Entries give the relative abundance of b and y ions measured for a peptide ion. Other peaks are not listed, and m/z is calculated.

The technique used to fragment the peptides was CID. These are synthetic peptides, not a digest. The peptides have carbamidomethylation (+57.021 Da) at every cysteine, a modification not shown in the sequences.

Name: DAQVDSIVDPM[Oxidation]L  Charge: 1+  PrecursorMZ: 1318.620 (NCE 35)
(376.190 1000) <y3>
(414.198 700) <b4>
(491.217 900) <y4>
(529.225 800) <b5>
(590.285 1000) <y5>
(616.257 1000) <b6>
(703.370 500) <y6>
(729.341 6498) <b7>
(790.401 1200) <y7>
(828.410 9999) <b8>
(905.428 900) <y8>
(943.437 7900) <b9>
(1004.497 600) <y9>
(1040.490 700) <b10>
(1132.555 600) <y10>
(1187.525 5698) <b11>
(1203.593 1700) <y11>

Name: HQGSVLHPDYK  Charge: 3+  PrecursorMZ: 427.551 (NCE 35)
(205.593 200) <b4²⁺>
(266.125 300) <b2>
(310.176 3601) <y2>
(311.669 600) <b6²⁺>
(330.161 200) <y5²⁺>
(380.198 1500) <b7²⁺>
(486.238 9999) <b9²⁺>
(508.264 500) <y9²⁺>
(509.247 200) <b5>
(522.256 1200) <y4>
(567.770 400) <b10²⁺>
(572.293 300) <y10²⁺>
(622.331 800) <b6>
(659.315 200) <y5>

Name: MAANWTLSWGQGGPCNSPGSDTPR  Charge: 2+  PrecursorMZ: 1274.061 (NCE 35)
(373.219 600) <y3>
(388.165 100) <b4>
(488.246 200) <y4>
(574.244 400) <b5>
(575.278 400) <y5>
(632.300 300) <y6>
(675.292 200) <b6>
(729.353 7201) <y7>
(743.821 300) <y15²⁺>
(788.376 900) <b7>
(816.385 2900) <y8>
(875.408 400) <b8>
(880.376 100) <y17²⁺>
(930.428 1600) <y9>
(936.918 100) <y18²⁺>
(987.442 200) <y19²⁺>
(1061.487 1200) <b9>
(1080.482 1400) <y20²⁺>
(1090.458 300) <y10>
(1118.509 700) <b10>
(1137.503 1200) <y21²⁺>
(1173.022 1000) <y22²⁺>
(1187.511 4399) <y11>
(1208.540 100) <y23²⁺>
(1244.532 3100) <y12>
(1246.567 2500) <b11>
(1301.554 6699) <y13>
(1303.589 1600) <b12>
(1360.610 1200) <b13>
(1429.612 1800) <y14>
(1486.634 9999) <y15>
(1617.694 500) <b15>
(1672.713 3300) <y16>
(1731.737 1300) <b16>
(1759.745 5600) <y17>
(1818.769 2199) <b17>
(1872.829 1400) <y18>
(1972.843 200) <b19>
(1973.877 1200) <y19>

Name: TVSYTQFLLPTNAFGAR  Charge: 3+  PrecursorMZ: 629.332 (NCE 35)
(201.123 600) <b2>
(246.156 200) <y2>
(261.145 300) <y5²⁺>
(288.155 200) <b3>
(303.178 500) <y3>
(318.167 100) <y6²⁺>
(368.690 300) <y7²⁺>
(417.217 9999) <y8²⁺>
(450.246 1100) <y4>
(451.219 600) <b4>
(473.759 2600) <y9²⁺>
(521.283 700) <y5>
(530.301 1600) <y10²⁺>
(552.266 500) <b5>
(603.835 1999) <y11²⁺>
(635.326 600) <y6>
(667.864 300) <y12²⁺>
(680.325 400) <b6>
(718.388 1100) <y13²⁺>
(736.374 700) <y7>
(799.920 600) <y14²⁺>
(827.393 1100) <b7>
(833.426 9799) <y8>
(843.436 3300) <y15²⁺>
(940.477 3501) <b8>
(946.510 1000) <y9>
(1053.562 1999) <b9>

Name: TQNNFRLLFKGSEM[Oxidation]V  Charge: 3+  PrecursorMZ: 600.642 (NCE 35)
(230.114 1410) <b2>
(265.122 384) <y2>
(344.156 128) <b3>
(381.188 641) <b6²⁺>
(437.730 1025) <b7²⁺>
(458.199 513) <b4>
(463.736 128) <y8²⁺>
(481.196 256) <y4>
(494.272 1410) <b8²⁺>
(520.278 641) <y9²⁺>
(538.218 641) <y5>
(567.806 1794) <b9²⁺>
(631.854 641) <b10²⁺>
(666.313 513) <y6>
(671.863 1153) <y11²⁺>
(703.881 513) <b12²⁺>
(728.884 1922) <y12²⁺>
(761.369 641) <b6>
(768.402 2693) <b13²⁺>
(785.906 9999) <y13²⁺>
(813.381 2693) <y7>
(841.920 9228) <b14²⁺>
(849.935 384) <y14²⁺>
(874.453 384) <b7>
(926.465 513) <y8>
(987.537 641) <b8>
(1039.549 256) <y9>
(1134.605 513) <b9>